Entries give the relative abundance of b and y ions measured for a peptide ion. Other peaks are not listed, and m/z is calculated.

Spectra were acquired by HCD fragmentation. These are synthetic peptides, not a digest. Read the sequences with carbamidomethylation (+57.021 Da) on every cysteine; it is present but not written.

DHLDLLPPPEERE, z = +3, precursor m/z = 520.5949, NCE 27
• 148.060/0.020 "y1"
• 253.093/0.030 "b2"
• 330.153/0.030 "y5++"
• 354.190/0.020 "b6++"
• 366.177/0.030 "b3"
• 378.680/0.250 "y6++"
• 402.716/0.050 "b7++"
• 427.206/1.000 "y7++"
• 433.204/0.030 "y3"
• 481.204/0.100 "b4"
• 562.247/0.010 "y4"
• 594.288/0.420 "b5"
• 659.299/0.340 "y5"
• 707.372/0.560 "b6"
• 756.352/0.360 "y6"
• 804.425/0.020 "b7"
• 853.405/0.150 "y7"

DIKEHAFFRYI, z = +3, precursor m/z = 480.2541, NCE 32
• 132.102/0.060 "y1"
• 229.118/0.130 "b2"
• 295.165/0.050 "y2"
• 312.161/0.410 "b5++"
• 347.680/0.090 "b6++"
• 357.213/0.010 "b3"
• 373.205/0.050 "y5++"
• 421.214/0.040 "b7++"
• 451.266/0.110 "y3"
• 477.253/0.470 "y7++"
• 486.256/0.060 "b4"
• 541.775/0.140 "y8++"
• 598.335/0.510 "y4"
• 605.822/1.000 "y9++"
• 623.315/0.160 "b5"
• 662.364/0.040 "y10++"
• 694.352/0.040 "b6"
• 745.403/0.530 "y5"
• 816.440/0.350 "y6"
• 953.499/0.100 "y7"
• 1082.542/0.040 "y8"

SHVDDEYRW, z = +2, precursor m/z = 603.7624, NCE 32
• 205.097/0.020 "y1"
• 225.098/1.000 "b2"
• 324.167/0.190 "b3"
• 361.198/0.020 "y2"
• 439.194/0.030 "b4"
• 501.717/0.030 "b8++"
• 524.262/0.150 "y3"
• 554.221/0.030 "b5"
• 560.246/0.210 "y8++"
• 653.304/0.160 "y4"
• 683.263/0.030 "b6"
• 768.331/0.160 "y5"
• 883.358/0.520 "y6"
• 982.427/0.790 "y7"

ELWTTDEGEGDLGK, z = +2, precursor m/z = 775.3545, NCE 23
• 204.134/0.170 "y2"
• 243.134/0.210 "b2"
• 317.218/0.090 "y3"
• 429.213/0.180 "b3"
• 489.267/0.140 "y5"
• 530.261/0.130 "b4"
• 654.291/1.000 "y12++"
• 675.331/0.350 "y7"
• 804.373/0.240 "y8"
• 919.400/0.510 "y9"
• 1020.448/0.770 "y10"
• 1061.442/0.090 "b9"
• 1121.496/0.960 "y11"
• 1307.575/0.350 "y12"
• 1403.596/0.070 "b13"